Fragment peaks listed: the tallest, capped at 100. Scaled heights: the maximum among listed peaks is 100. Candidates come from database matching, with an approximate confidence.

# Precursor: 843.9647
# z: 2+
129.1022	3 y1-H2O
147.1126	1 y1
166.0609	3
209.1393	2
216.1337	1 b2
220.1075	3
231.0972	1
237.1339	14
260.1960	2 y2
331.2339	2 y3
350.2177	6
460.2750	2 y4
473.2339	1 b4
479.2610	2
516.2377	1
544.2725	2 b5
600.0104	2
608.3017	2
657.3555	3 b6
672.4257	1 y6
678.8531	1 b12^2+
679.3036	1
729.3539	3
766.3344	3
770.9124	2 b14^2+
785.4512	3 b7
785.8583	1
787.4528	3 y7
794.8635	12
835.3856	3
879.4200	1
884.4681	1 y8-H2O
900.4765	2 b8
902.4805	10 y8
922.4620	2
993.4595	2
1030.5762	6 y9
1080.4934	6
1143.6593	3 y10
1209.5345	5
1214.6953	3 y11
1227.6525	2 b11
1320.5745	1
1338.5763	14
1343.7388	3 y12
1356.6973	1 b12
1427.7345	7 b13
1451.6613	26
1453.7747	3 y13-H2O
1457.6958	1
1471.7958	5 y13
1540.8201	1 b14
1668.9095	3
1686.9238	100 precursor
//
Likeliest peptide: SKQEALKN[+0.9840]DLVEALK 0.99
Mods: deamidation on N8
Formula: C73H127N19O26
Calculated mass: 1685.9200 Da
Error: -3.0 ppm
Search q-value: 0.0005
Order not fixed by the main ion series: S1-K2, L10-V11

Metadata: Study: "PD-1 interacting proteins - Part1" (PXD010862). The biological material was derived from Mus musculus. Sample conditions: material: CD4+ effector T cells; extract: Strep-Tactin affinity purification of PD-1 complexes. Enzyme: trypsin. The instrument was Orbitrap Fusion Lumos. Processing: isotope clusters collapsed and converted to charge 1; other peaks left as measured.